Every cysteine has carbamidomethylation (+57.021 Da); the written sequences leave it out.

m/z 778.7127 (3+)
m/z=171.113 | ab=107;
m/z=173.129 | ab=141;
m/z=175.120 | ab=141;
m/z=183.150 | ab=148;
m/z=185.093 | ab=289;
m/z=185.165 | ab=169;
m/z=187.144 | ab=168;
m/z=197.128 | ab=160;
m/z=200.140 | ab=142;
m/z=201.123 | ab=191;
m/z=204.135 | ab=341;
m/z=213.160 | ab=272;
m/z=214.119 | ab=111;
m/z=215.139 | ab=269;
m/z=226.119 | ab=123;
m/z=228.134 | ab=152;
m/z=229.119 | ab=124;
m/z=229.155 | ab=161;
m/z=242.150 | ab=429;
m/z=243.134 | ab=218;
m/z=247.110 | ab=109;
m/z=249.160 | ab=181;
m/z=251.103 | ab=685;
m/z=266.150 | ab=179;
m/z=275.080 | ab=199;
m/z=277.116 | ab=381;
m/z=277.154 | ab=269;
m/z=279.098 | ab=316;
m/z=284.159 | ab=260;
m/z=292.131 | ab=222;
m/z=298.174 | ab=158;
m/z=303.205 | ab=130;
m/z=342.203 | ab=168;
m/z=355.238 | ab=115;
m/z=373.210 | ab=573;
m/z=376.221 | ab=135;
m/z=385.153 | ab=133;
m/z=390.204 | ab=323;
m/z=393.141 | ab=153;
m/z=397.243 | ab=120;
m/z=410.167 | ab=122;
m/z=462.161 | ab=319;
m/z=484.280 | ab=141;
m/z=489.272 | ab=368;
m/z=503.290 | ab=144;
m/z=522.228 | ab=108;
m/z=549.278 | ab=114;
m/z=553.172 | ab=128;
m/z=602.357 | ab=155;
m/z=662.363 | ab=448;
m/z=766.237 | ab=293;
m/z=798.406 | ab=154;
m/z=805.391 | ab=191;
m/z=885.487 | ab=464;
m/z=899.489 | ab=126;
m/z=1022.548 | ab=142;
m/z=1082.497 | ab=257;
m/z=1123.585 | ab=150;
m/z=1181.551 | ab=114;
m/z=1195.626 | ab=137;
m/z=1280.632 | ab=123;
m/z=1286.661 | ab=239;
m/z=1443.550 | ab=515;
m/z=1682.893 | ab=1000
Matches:
1. DYNCVPSVIYTHPEVAWVGK 99%
Modifications: only the fixed ones; Theoretical neutral mass: 2333.1151 Da; Precursor mass error: +0.5 ppm; Bonds covered: 11 of 19; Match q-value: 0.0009; Source protein: Dihydrolipoyl dehydrogenase, mitochondrial (Dld, O08749); Precursor neutral mass: 2333.116 Da
Identified fragments:
y2 204.14
y3 303.21
y4 489.27
y8 885.49
y9 1022.55
y10 1123.59
y11 1286.66
y15 1682.89
b2 279.10
b3 393.14
b4 553.17
a2 251.10
internal-VPS-H2O 266.15
internal-VPS 284.16
internal-VIY 376.22
internal-PSVI 397.24

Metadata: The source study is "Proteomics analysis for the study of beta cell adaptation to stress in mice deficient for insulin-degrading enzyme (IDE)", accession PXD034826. The specimen is from Mus musculus. The study asks how deficiency of insulin-degrading enzyme (IDE) affects protein homeostasis and the unfolded protein response in pancreatic beta cells. Islets from three IDE knockout and three wild-type non-obese diabetic (NOD) mice were compared by label-free proteomics, each sample injected three times. Sample conditions: strain: NOD; material: pancreatic islets. Proteins were cut into peptides with trypsin. Instrument: timsTOF. Fragment m/z values are singly charged equivalents where a charge could be assigned, and as recorded otherwise.